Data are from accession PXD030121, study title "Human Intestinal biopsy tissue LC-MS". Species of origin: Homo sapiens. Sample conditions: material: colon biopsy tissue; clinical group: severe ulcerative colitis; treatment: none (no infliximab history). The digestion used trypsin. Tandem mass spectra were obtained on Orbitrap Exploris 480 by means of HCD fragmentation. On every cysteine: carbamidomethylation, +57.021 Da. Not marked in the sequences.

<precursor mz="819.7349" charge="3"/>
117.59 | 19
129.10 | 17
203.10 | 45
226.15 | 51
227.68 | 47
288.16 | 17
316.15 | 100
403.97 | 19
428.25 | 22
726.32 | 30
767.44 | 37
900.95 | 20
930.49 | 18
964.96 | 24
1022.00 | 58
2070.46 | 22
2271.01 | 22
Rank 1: SDLVNEEATGQFHVYPELPKPS [90%]
Formula: C110H165N27O37; Theoretical neutral mass: 2456.1860 Da; Error: -1.3 ppm; Share of listed intensity explained: 65%; Cleavages seen: 7 of 21; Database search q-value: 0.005; Specificity: one end was not made by the enzyme
Peak labels: 203.10 -> y2, 226.15 -> int PK, 288.16 -> a3, 316.15 -> b3, 428.25 -> y4, 767.44 -> y7, 930.49 -> y8, 964.96 -> y17(2+), 1022.00 -> y18(2+)